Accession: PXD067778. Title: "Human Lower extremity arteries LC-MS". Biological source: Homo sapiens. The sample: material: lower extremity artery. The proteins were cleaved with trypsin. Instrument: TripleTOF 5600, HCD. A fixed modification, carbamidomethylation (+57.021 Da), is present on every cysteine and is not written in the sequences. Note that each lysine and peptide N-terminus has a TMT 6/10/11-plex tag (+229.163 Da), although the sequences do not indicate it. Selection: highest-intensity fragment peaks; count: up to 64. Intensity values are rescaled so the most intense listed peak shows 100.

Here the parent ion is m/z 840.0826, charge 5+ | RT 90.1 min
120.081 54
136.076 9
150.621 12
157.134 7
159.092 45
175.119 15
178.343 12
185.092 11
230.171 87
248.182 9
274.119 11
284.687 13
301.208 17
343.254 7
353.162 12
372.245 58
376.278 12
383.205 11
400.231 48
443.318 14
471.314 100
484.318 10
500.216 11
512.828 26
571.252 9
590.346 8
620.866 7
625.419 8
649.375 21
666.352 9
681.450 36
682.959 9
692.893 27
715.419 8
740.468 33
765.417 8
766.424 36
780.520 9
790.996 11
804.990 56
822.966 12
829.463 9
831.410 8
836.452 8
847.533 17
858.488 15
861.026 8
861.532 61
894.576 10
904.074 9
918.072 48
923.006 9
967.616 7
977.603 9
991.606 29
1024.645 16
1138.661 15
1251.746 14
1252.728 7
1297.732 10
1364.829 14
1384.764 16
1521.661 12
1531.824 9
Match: AAVPIVNLKDELLFPSWEALFSGSEGPLKPGAR 99%
Elemental formula: C187[13C]12H314N43[15N]3O52 | Calculated mass: 4195.3654 Da | Mass error: +2.7 ppm | Intensity explained: 78% | Bond coverage: 22 of 32 | Species: Homo sapiens | Neutral mass: 4195.377 Da | Residues the ladder does not order: P4-I5, N7-K9, P15-W17, S24-E25, P27-K29, P30-A32
Assignments:
120.081 54 imm. F
136.076 9 ?
150.621 12 ?
157.134 7 ?
159.092 45 imm. W
175.119 15 y1
178.343 12 ?
185.092 11 PS internal
230.171 87 cleaved tag
248.182 9 ?
274.119 11 SW internal
284.687 13 ?
301.208 17 b1
343.254 7 ?
353.162 12 ?
372.245 58 b2
376.278 12 ?
383.205 11 y4-NH3
400.231 48 y4
443.318 14 a3
471.314 100 b3
484.318 10 y7(2+)
500.216 11 PSWE internal
512.828 26 y8(2+)
571.252 9 PSWEA internal
590.346 8 ?
620.866 7 y10(2+)
625.419 8 ?
649.375 21 y11(2+)
666.352 9 ?
681.450 36 b5
682.959 9 b9(2+)
692.893 27 y12(2+)
715.419 8 LKDE internal
740.468 33 b10(2+)
765.417 8 ?
766.424 36 y13(2+)
780.520 9 b6
790.996 11 ?
804.990 56 b11(2+)
822.966 12 y14(2+)
829.463 9 ?
831.410 8 ?
836.452 8 ?
847.533 17 ?
858.488 15 y15(2+)
861.026 8 ?
861.532 61 b12(2+)
894.576 10 ?
904.074 9 ?
918.072 48 b13(2+)
923.006 9 y16(2+)
967.616 7 y7
977.603 9 ?
991.606 29 b14(2+)
1024.645 16 y8
1138.661 15 ?
1251.746 14 ?
1252.728 7 ?
1297.732 10 y11
1364.829 14 ?
1384.764 16 y12
1521.661 12 ?
1531.824 9 y13